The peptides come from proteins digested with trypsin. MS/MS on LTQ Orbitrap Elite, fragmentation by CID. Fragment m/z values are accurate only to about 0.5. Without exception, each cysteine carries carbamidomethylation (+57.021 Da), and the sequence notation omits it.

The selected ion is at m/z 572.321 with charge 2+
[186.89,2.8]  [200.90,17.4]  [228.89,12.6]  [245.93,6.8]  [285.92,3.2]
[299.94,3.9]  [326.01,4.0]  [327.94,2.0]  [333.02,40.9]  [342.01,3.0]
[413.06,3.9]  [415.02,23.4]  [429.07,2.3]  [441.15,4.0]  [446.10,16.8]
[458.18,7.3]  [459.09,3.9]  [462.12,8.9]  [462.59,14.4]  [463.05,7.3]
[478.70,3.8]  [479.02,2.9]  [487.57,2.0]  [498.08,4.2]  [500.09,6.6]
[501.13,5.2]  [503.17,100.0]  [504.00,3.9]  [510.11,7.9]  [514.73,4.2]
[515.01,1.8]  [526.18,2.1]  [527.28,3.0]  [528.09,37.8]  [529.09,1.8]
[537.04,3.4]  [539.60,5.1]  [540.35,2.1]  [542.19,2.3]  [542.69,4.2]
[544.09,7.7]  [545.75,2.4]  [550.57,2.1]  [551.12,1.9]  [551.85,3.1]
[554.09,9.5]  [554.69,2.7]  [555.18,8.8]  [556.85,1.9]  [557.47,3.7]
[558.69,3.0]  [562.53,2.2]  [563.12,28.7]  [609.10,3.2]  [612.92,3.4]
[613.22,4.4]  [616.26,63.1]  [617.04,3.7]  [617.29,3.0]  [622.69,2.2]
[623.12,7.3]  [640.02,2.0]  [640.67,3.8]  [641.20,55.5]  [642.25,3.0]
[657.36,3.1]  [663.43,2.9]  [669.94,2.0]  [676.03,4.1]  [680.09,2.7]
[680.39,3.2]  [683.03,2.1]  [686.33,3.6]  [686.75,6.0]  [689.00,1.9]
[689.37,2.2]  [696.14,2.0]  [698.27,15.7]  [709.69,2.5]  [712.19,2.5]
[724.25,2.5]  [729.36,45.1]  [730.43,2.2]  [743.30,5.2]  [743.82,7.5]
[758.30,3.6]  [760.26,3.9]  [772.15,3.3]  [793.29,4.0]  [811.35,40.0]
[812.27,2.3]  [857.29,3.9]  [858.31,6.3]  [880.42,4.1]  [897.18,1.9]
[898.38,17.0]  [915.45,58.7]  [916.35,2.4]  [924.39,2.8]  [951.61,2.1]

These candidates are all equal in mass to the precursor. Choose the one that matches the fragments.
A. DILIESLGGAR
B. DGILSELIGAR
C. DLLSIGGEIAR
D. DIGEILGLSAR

(D)
Matches among the b and y ions: 8 for A, 6 for B, 10 for C and 18 for D.

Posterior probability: 0.99
Labelled peaks: 503.17 = y5 | 616.26 = y6 | 915.45 = y9 | 641.20 = b6 | 729.36 = y7 | 333.02 = y3 | 811.35 = b8 | 528.09 = b5 | 563.12 = p-H2O++ | 415.02 = b4 | 200.90 = a2 | 898.38 = b9 | 446.10 = y4 | 698.27 = b7 | 228.89 = b2 | 510.11 = b5-H2O | 858.31 = y8 | 880.42 = b9-H2O | 793.29 = b8-H2O | 504.00 = y5 13C | 642.25 = b6 13C | 916.35 = y9 13C | 812.27 = b8 13C | 730.43 = y7 13C | 529.09 = b5 13C